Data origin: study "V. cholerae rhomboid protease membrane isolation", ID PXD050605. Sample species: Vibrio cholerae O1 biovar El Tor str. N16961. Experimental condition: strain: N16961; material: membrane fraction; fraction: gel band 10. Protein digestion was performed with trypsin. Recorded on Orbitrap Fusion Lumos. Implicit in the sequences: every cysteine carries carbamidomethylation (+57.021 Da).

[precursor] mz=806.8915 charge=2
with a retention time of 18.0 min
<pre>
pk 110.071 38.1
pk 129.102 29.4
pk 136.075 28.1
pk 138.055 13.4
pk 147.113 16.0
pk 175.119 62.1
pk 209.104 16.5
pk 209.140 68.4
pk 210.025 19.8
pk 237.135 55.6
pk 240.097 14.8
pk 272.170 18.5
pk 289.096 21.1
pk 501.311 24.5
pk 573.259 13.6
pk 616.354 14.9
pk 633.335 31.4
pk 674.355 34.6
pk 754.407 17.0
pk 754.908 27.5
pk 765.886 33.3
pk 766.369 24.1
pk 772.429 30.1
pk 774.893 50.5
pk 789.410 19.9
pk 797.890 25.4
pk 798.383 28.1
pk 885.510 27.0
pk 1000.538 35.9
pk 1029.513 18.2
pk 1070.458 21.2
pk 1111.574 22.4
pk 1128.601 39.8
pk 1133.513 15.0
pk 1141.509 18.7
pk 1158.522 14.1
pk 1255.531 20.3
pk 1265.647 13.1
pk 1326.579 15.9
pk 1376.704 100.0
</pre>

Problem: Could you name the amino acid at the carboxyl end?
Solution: That is arginine (R).

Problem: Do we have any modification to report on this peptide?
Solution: Yes, namely oxidation on M2.

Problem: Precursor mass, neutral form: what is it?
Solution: Take the m/z, subtract 1.00728, multiply what remains by 2, and you get 1611.768 Da.

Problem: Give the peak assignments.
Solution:
175.12  y1+ +R
501.31  y4+ +VLN
772.43  y7+ +GVD
885.51  y8+ +I
1000.54  y9+ +D
1128.60  y10+ +Q
1265.65  y11+ +H
633.34  y11++
754.41  y7-H2O+
1111.57  y10-NH3+
774.89  p-CH4SO++
797.89  p-H2O++
798.38  p-NH3++
110.07  imm. H

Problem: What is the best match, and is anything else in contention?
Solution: EM[Oxidation]AHQDIGVDVLNR (0.99)

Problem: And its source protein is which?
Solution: Translation initiation factor IF-3 (infC, O68844), residues 138 to 151.

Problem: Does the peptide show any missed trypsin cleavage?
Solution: No missed cleavages.

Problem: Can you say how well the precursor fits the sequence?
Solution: The expected m/z is 806.8910, making the error +0.6 ppm.

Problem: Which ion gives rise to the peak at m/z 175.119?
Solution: That's y1+ at m/z 175.119, in other words the last residue (R), charge 1+.